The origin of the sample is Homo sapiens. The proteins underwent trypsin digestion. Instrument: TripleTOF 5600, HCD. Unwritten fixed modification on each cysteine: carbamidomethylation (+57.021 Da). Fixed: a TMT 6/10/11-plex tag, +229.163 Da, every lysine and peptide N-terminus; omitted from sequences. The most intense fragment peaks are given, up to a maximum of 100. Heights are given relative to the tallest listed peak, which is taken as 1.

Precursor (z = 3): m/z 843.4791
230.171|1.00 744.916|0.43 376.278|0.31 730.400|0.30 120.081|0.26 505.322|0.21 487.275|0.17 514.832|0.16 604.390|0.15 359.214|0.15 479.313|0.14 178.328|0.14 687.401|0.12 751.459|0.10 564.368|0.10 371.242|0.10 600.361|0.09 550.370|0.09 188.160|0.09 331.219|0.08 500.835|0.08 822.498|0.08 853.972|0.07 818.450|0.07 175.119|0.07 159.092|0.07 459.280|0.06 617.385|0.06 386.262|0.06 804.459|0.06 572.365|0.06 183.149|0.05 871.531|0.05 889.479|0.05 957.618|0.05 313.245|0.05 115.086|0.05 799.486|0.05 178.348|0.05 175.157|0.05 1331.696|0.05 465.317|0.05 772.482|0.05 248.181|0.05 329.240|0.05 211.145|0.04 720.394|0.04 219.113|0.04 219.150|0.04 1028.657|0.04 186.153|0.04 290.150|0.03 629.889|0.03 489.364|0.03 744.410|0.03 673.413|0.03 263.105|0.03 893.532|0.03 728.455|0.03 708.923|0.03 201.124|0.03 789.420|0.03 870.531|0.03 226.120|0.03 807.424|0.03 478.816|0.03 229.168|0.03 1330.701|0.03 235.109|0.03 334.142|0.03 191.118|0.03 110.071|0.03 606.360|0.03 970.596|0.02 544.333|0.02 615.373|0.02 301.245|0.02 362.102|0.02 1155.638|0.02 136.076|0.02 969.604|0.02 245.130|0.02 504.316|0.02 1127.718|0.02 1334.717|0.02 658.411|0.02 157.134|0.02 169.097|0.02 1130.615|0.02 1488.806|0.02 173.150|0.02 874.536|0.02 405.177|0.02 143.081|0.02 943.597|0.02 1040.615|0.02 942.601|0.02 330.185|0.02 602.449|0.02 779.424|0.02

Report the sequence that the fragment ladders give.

The 3+ precursor at m/z 843.4791 corresponds to a neutral mass of 2527.415 Da.

y ladder (C-terminus first), start = water + proton (19.018):
y1 376.278: +357.260 = K(+229.16)
y2 505.322: +129.044 = E
y3 604.390: +99.068 = V
y4 751.459: +147.069 = F
y5 822.498: +71.039 = A
y6 893.532: +71.034 = A
y7 1040.615: +147.083 = F
y8 1155.638: +115.023 = D
Between the last y ion and the whole peptide (MH+): 1372.78 = unidentified residues

b series, read from the N-terminus, starting from a proton (1.007):
b1 359.214: +358.207 = E with the terminal +229.16
b2 487.275: +128.061 = Q
b3 600.361: +113.086 = L/I
b4 957.618: +357.257 = K(+229.16)
b5 1028.657: +71.039 = A
b6 1127.718: +99.061 = V

Across the two ladders, b 1127.718 to the complement of y 1155.638: 246.07 = perhaps D + M (order unknown)

Sequence with mass gaps: EQLKAV<gap 246.07>DFAAFVEK. I and L are not distinguished.

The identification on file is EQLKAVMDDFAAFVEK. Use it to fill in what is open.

- MD: calculated 246.067, observed 246.07
Its calculated mass is 2527.396 Da, and the precursor gives 2527.415.

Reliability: high, 99%
Assigned peaks: 230.17 -> whole tag, 744.92 -> b_9++, 376.28 -> y_1+, 120.08 -> immonium F, 505.32 -> y_2+, 487.28 -> b_2+, 514.83 -> b_5++, 604.39 -> y_3+, 359.21 -> b_1+, 479.31 -> b_4++, 687.40 -> b_8++, 751.46 -> y_4+, 564.37 -> b_6++, 600.36 -> b_3+, 331.22 -> a_1+, 822.50 -> y_5+, 853.97 -> b_11++, 818.45 -> b_10++, 459.28 -> a_2+, 572.37 -> a_3+, 889.48 -> b_12++, 957.62 -> b_4+, 115.09 -> internal-AA-CO, 219.11 -> internal-FA, 1028.66 -> b_5+, 290.15 -> internal-FAA, 629.89 -> b_7++, 263.11 -> internal-DF, 893.53 -> y_6+, 235.11 -> internal-DF-CO, 334.14 -> internal-DFA, 191.12 -> internal-FA-CO, 362.10 -> internal-MDD, 1155.64 -> y_8+, 1127.72 -> b_6+, 405.18 -> internal-DFAA, 143.08 -> internal-AA, 1040.62 -> y_7+